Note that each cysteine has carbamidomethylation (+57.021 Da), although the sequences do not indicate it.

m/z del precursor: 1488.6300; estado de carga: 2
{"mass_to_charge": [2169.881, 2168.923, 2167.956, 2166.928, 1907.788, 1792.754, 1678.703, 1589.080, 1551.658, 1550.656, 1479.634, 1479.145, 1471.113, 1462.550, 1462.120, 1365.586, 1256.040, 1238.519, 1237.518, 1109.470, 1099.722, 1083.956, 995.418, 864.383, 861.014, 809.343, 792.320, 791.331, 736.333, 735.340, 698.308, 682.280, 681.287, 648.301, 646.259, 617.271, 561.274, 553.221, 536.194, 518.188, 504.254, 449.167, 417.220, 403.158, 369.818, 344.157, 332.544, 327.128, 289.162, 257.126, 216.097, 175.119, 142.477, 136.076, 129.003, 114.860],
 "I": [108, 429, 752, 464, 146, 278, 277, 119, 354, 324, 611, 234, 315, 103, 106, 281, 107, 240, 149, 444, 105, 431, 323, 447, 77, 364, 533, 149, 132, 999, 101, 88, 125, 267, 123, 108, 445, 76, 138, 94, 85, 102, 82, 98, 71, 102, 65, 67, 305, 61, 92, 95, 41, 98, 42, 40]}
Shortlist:
- QSSYSQQPYNNQGQQQNMESSGSQGGR as its M+1 isotope [90%]
PTMs: none
Chemical formula: C117H179N41O49S
Calculated monoisotopic mass: 2974.2496 Da
Explained intensity: 73%
From protein: TATA-binding protein-associated factor 2N (TAF15, Q92804)
Precursor neutral mass: 2975.245 Da (M+1 peak)
Ion assignments: 136.076 = imm Y | 175.119 = y1 | 216.097 = b2 | 257.126 = internal QQ | 289.162 = y3 | 344.157 = internal SQQ | 417.220 = y4 | 449.167 = b4-NH3 | 504.254 = y5 | 536.194 = b5-NH3 | 553.221 = b5 | 561.274 = y6 | 617.271 = internal PYNNQ | 648.301 = y7 | 681.287 = b6 | 735.340 = y8 | 791.331 = b7-H2O | 792.320 = b7-NH3 | 809.343 = b7 | 864.383 = y9 | 995.418 = y10 | 1083.956 = y20(2+) | 1109.470 = y11 | 1237.518 = y12 | 1238.519 = y12 M+1 | 1365.586 = y13 | 1479.145 = p-H2O(2+) | 1479.634 = p-NH3(2+) | 1550.656 = y15 | 1551.658 = y15 M+1 | 1678.703 = y16 | 1792.754 = y17 | 2166.928 = y20

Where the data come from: Source organism: Homo sapiens. Digestion was done with trypsin. Spectra were acquired by HCD fragmentation.